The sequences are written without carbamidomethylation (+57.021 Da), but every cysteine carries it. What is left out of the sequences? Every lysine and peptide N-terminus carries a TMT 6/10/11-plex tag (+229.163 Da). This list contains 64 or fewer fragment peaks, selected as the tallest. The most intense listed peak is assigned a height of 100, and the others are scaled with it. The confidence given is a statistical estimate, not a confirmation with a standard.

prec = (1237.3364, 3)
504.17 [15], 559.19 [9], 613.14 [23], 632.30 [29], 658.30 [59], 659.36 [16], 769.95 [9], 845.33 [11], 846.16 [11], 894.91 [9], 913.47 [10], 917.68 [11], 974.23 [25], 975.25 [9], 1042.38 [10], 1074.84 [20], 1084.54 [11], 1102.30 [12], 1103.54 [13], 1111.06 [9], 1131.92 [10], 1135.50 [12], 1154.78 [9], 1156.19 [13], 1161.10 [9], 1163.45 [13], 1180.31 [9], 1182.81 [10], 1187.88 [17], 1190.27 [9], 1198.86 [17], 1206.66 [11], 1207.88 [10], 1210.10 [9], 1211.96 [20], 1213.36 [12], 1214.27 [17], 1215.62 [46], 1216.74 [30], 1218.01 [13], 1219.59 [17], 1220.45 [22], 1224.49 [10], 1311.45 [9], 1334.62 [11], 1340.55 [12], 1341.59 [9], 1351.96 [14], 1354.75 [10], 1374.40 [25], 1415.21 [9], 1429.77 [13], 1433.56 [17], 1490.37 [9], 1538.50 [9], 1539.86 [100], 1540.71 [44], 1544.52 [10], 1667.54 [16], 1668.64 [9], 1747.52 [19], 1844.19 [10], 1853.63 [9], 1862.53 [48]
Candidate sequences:
* EEAVPEASPVTQAGASVITVETVIQENVGAQK, 90%
Modified residues: only the fixed ones
Molecular formula: C155[13C]8H271N39[15N]2O56
Mass error: +1.2 ppm
Share of listed intensity explained: 35%
Bond coverage: 9 of 31
From protein: Band 4.1-like protein 2 (EPB41L2, O43491)
Position in protein: 791-822
Precursor neutral mass: 3708.987 Da
Labelled peaks: 504.17 [y2], 559.19 [b3], 632.30 [y4], 658.30 [b4], 659.36 [b4 iso1], 845.33 [y6], 1042.38 [b8], 1084.54 [y8-H2O], 1198.86 [b22(2+)], 1215.62 [y9], 1216.74 [y9 iso1], 1334.62 [y24(2+)], 1490.37 [b27(2+)], 1539.86 [b28(2+)]

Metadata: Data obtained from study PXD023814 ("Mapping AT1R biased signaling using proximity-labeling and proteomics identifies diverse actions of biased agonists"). The material is from Homo sapiens. Sample details: material: cells (streptavidin-enriched proximity-labeled proteins); genotype: doxycycline-inducible AT1R-APEX overexpression; extract: biotin-streptavidin enrichment; method: TMT multiplexed labeling, Orbitrap. Proteolysis: trypsin. The fragments were produced by CID. Fragment tolerance: 0.5 m/z.